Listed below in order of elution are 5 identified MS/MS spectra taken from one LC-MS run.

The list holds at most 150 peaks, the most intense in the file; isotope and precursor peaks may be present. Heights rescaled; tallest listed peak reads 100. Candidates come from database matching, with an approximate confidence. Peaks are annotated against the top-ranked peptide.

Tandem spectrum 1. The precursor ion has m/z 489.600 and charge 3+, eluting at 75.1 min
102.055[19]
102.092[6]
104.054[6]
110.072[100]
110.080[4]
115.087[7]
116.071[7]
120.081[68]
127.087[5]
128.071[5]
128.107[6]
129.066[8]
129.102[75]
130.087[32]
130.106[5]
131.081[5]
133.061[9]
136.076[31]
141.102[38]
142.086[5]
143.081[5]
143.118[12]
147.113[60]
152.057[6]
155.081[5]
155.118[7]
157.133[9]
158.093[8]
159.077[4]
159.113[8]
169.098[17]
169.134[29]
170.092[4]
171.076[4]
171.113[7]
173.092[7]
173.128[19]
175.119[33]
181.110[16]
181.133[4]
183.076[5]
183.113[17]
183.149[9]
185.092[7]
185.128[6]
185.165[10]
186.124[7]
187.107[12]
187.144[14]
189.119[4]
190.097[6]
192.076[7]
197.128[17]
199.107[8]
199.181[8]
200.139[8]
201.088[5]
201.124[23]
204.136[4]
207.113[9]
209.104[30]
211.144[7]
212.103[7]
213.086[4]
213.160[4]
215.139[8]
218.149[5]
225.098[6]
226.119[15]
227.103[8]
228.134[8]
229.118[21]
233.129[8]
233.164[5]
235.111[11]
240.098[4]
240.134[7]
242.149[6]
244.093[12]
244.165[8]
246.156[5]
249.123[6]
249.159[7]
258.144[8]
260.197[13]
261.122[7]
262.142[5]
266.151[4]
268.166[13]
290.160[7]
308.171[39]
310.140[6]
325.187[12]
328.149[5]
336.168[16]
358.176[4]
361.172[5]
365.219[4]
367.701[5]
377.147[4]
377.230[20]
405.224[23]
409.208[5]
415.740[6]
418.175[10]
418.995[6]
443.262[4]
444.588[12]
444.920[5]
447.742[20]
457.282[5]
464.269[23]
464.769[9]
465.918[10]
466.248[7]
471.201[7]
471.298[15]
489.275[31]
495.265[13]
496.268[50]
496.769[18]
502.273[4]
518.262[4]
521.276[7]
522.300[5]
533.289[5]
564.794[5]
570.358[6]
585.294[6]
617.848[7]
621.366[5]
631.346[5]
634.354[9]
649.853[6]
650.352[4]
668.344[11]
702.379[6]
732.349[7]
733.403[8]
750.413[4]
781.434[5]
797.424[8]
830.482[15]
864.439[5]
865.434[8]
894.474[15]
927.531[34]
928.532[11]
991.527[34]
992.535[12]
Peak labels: y1+ 147.113 | y2+ 260.197 | y4+ 521.276 | y5+ 634.354 | y6+ 797.424 | y7+ 894.474 | y7++ 447.742 | y8+ 991.527 | y8++ 496.268 | y9++ 564.794 | y11++ 649.853 | y12+++ 465.918 | b2+ 169.098 | b3+ 268.166 | y1-H2O+ 129.102 | y1-NH3+ 130.087 | y5-CH4SO+ 570.358 | y7-CH4SO+ 830.482 | y7-CH4SO++ 415.740 | y8-CH4SO+ 927.531 | y8-CH4SO++ 464.269 | y11-CH4SO++ 617.848 | a2+ 141.102 | int(VAH) 308.171 | int(PPY) 358.176 | int(PVAH) 405.224 | immonium M 104.054 | immonium H 110.072 | immonium Y 136.076 | y1-H2O+ iso1 130.106 | y8-CH4SO++ iso1 464.769 | y8++ iso1 496.769 | y11++ iso1 650.352 | y8-CH4SO+ iso1 928.532 | y8+ iso1 992.535
Candidates, best first:
  APVAHPPYINM(ox)IK | very high
Chemical formula: C68H107N17O17S | Monoisotopic mass: 1465.7752 Da | Protein match: Histone 24 (his-24, P10771) | Species: Caenorhabditis elegans

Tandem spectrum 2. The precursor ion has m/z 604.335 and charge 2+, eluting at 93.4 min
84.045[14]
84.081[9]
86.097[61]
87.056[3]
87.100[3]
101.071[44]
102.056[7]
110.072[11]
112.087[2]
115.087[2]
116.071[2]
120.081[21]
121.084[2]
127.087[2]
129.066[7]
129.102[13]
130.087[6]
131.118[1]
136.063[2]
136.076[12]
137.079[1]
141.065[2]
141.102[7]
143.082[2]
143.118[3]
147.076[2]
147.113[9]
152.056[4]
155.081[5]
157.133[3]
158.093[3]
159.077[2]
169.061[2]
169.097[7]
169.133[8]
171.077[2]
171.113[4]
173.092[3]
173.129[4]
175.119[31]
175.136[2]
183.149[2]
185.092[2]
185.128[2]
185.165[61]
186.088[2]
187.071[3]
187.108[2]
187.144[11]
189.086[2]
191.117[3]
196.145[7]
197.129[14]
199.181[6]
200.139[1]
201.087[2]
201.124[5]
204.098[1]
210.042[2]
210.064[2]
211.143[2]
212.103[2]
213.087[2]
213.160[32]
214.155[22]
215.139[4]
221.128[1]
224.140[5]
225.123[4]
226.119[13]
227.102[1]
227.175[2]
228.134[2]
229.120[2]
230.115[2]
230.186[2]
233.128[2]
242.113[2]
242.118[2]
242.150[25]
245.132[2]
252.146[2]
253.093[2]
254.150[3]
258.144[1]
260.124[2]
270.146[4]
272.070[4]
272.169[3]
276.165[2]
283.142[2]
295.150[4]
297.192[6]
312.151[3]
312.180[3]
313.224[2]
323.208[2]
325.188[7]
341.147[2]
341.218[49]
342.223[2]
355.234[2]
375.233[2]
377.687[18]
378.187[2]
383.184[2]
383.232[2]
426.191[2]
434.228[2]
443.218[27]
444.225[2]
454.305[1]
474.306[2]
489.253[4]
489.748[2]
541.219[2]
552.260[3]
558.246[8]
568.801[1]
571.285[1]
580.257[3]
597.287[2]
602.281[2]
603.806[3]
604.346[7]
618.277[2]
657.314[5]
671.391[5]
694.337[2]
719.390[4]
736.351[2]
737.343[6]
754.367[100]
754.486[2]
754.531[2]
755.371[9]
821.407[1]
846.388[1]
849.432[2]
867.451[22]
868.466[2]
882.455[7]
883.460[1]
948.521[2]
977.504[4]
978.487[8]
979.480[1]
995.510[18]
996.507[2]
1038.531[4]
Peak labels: y1+ 175.119 | y2+ 312.180 | y3+ 443.218 | y4+ 558.246 | y5+ 657.314 | y6+ 754.367 | y6++ 377.687 | y7+ 867.451 | y7++ 434.228 | y8+ 995.510 | b2+ 213.160 | b3+ 341.218 | b4+ 454.305 | y1-NH3+ 158.093 | y2-NH3+ 295.150 | y3-NH3+ 426.191 | y4-NH3+ 541.219 | y6-H2O+ 736.351 | y6-NH3+ 737.343 | y7-H2O+ 849.432 | y8-H2O+ 977.504 | y8-NH3+ 978.487 | y8-H2O++ 489.253 | y8-NH3++ 489.748 | b3-H2O+ 323.208 | a2+ 185.165 | a3+ 313.224 | int(PV-CO) 169.133 | int(LP-CO) 183.149 | int(PV) 197.129 | int(LP) 211.143 | int(IQ-CO) 214.155 | int(IQ) 242.150 | int(IQL) 355.234 | int(PVDMH) 580.257 | immonium Q-NH3 84.045 | immonium L/I 86.097 | immonium Q 101.071 | immonium H 110.072 | immonium R-NH3 112.087 | immonium L/I iso1 87.100 | b3+ iso1 342.223 | y6++ iso1 378.187 | y3+ iso1 444.225 | y6+ iso1 755.371 | y8+ iso1 996.507
Candidates, best first:
  VIQLPVDMHR | very high
Chemical formula: C53H90N16O14S | Monoisotopic mass: 1206.6543 Da | Protein match: K Homology domain-containing protein (vgln-1, Q17832) | Species: Caenorhabditis elegans

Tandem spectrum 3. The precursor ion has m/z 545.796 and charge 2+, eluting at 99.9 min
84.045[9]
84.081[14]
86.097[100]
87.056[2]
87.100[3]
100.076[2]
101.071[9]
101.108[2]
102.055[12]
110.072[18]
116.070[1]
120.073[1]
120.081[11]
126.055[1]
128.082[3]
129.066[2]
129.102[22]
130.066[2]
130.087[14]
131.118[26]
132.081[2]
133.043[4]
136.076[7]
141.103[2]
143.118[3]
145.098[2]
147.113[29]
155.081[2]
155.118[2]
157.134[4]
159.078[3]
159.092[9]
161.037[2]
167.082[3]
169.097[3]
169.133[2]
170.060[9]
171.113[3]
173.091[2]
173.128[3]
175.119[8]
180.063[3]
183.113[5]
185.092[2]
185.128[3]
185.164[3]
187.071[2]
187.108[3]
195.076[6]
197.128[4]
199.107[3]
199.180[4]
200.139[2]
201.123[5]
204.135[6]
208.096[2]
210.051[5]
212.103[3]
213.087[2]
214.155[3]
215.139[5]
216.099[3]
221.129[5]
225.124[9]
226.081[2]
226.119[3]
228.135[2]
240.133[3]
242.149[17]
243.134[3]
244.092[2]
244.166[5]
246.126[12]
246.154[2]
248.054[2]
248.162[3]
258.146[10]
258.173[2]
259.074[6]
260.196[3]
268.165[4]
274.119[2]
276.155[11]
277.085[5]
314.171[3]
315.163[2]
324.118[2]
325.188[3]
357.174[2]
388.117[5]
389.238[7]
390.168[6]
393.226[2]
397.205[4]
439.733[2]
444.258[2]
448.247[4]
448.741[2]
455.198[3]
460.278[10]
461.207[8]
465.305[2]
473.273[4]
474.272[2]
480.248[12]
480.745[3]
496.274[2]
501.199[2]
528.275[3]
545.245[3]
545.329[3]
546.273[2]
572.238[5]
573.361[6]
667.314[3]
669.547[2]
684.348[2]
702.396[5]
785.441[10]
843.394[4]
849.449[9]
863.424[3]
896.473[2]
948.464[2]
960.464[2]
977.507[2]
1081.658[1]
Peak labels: y1+ 147.113 | y2+ 276.155 | y3+ 389.238 | y4+ 460.278 | y5+ 573.361 | y6+ 702.396 | y7+ 849.449 | y8+ 977.507 | b2+ 242.149 | y1-H2O+ 129.102 | y1-NH3+ 130.087 | y2-H2O+ 258.146 | y7-CH4SO+ 785.441 | y8-NH3+ 960.464 | y8-H2O++ 480.248 | b2-NH3+ 225.124 | b3-CH4SO+ 325.188 | b4-NH3+ 501.199 | b6-H2O+ 684.348 | a2+ 214.155 | int(ELA) 314.171 | int(M(ox)EL) 390.168 | int(M(ox)ELA) 461.207 | immonium E-H2O 84.045 | immonium K-NH3 84.081 | immonium L/I 86.097 | immonium Q 101.071 | immonium K 101.108 | immonium E 102.055 | immonium L/I iso1 87.100 | y8-H2O++ iso1 480.745
Candidates, best first:
  LQM(ox)ELAIEK | very high
Chemical formula: C47H83N11O16S | Monoisotopic mass: 1089.5740 Da | Protein match: K Homology domain-containing protein (vgln-1, Q17832) | Species: Caenorhabditis elegans

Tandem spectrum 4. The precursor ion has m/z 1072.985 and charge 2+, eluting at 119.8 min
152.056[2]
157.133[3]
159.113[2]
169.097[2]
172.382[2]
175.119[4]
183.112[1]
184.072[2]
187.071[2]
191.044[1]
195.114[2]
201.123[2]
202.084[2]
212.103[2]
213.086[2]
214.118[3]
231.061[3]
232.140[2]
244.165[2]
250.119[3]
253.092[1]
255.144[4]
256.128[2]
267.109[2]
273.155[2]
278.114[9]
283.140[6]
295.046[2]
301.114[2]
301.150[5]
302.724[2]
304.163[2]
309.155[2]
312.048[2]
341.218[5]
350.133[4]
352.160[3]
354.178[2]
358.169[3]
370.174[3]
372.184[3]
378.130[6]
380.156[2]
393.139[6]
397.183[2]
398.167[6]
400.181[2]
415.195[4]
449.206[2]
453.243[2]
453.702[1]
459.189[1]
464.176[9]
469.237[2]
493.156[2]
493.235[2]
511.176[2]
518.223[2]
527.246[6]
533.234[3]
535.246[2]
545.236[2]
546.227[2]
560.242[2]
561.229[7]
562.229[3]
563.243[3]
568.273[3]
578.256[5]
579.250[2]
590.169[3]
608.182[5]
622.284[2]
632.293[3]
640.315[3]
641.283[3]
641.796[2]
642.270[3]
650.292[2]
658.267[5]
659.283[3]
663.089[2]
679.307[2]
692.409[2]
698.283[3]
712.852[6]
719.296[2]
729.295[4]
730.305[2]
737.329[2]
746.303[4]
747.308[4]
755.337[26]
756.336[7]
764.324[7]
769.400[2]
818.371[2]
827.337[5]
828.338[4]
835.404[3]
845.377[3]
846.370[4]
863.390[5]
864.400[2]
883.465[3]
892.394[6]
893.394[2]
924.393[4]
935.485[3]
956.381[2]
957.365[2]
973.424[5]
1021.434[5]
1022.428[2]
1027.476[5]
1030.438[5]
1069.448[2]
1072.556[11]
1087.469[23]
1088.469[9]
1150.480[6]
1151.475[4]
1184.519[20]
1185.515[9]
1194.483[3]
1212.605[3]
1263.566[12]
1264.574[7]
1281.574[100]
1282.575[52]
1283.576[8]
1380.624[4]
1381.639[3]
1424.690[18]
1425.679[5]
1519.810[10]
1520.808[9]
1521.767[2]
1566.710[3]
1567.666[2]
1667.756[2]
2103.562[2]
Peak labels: y4+ 527.246 | y5+ 642.270 | y8+ 973.424 | y9+ 1030.438 | y10+ 1087.469 | y11+ 1184.519 | y12+ 1281.574 | y12++ 641.283 | y13+ 1380.624 | y15+ 1566.710 | b3+ 202.084 | b4+ 301.150 | b5+ 415.195 | b6+ 578.256 | b8+ 764.324 | b9+ 863.390 | y10-H2O+ 1069.448 | y12-H2O+ 1263.566 | y12-H2O++ 632.293 | b3-H2O+ 184.072 | b4-H2O+ 283.140 | b5-H2O+ 397.183 | b5-NH3+ 398.167 | b6-H2O+ 560.242 | b6-NH3+ 561.229 | b8-H2O+ 746.303 | b9-H2O+ 845.377 | b9-NH3+ 846.370 | a4+ 273.155 | int(DA) 187.071 | int(PP) 195.114 | int(PGG) 212.103 | int(VN) 214.118 | int(NY-CO) 250.119 | int(DH) 253.092 | int(HE) 267.109 | int(NY) 278.114 | int(PPGG) 309.155 | int(YDA) 350.133 | int(GSVN) 358.169 | int(NYD) 393.139 | int(YDAV) 449.206 | int(NYDA) 464.176 | int(DHEE) 511.176 | b6-NH3+ iso1 562.229 | b8-H2O+ iso1 747.308 | b9+ iso1 864.400 | y10+ iso1 1088.469 | y11+ iso1 1185.515 | y12-H2O+ iso1 1264.574 | y12+ iso1 1282.575 | y12+ iso2 1283.576 | y13+ iso1 1381.639
Candidates, best first:
  GGSVNYDAVPPGGPSFDHEEL at M+1 | high
Chemical formula: C94H134N24O34 | Monoisotopic mass: 2142.9494 Da

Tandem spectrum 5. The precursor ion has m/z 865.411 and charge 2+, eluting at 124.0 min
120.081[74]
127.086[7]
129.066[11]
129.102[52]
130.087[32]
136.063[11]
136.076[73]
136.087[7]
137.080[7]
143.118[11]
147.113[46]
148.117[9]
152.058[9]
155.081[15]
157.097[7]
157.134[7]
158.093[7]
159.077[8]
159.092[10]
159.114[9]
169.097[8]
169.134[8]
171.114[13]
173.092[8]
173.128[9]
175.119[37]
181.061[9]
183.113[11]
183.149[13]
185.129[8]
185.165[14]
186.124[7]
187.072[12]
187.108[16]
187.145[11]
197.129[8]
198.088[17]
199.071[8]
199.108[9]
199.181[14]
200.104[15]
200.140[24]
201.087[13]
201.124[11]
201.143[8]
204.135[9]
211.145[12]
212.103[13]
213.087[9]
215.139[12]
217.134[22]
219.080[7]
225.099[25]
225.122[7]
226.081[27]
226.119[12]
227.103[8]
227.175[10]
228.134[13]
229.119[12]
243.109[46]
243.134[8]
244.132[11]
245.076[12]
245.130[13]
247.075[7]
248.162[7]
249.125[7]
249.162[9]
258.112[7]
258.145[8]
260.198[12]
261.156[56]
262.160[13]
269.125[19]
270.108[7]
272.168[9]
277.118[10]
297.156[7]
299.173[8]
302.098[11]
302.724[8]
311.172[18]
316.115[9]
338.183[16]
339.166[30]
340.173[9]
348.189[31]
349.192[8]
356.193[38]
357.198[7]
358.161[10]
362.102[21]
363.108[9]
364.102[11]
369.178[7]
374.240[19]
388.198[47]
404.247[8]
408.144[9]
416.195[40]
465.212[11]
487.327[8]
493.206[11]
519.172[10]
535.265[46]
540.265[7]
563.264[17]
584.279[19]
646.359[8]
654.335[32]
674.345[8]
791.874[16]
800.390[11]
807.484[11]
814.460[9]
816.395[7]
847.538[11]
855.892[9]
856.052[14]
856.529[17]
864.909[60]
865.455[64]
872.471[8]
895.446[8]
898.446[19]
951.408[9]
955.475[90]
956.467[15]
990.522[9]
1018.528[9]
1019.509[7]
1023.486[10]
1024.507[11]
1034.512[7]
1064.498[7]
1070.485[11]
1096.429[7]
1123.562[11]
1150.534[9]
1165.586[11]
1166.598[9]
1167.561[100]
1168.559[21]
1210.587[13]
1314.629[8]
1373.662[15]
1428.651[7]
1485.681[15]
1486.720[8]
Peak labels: y1+ 175.119 | y2+ 272.168 | y7+ 654.335 | y9+ 898.446 | y10+ 955.475 | y11+ 1070.485 | y12+ 1167.561 | y12++ 584.279 | y13+ 1314.629 | y15+ 1428.651 | y16+ 1485.681 | y17++ 791.874 | b2+ 245.130 | b5+ 416.195 | b6+ 563.264 | y1-NH3+ 158.093 | y12-NH3+ 1150.534 | a2+ 217.134 | a5+ 388.198 | a6+ 535.265 | int(PGG) 212.103 | int(PNG) 269.125 | int(PDG) 270.108 | immonium F 120.081 | y12+ iso1 1168.559
Candidates, best first:
  FPGGGFPDGPFPNGGGPR | very high
Chemical formula: C80H108N22O22 | Monoisotopic mass: 1728.8009 Da | Protein match: Cuticle collagen rol-6 (rol-6, P20784) | Species: Caenorhabditis elegans

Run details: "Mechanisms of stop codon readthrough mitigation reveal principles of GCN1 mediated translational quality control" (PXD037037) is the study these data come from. The study's record names Caenorhabditis elegans and Homo sapiens. Proteins were cut into peptides with trypsin. Instrument: Q Exactive HF, HCD.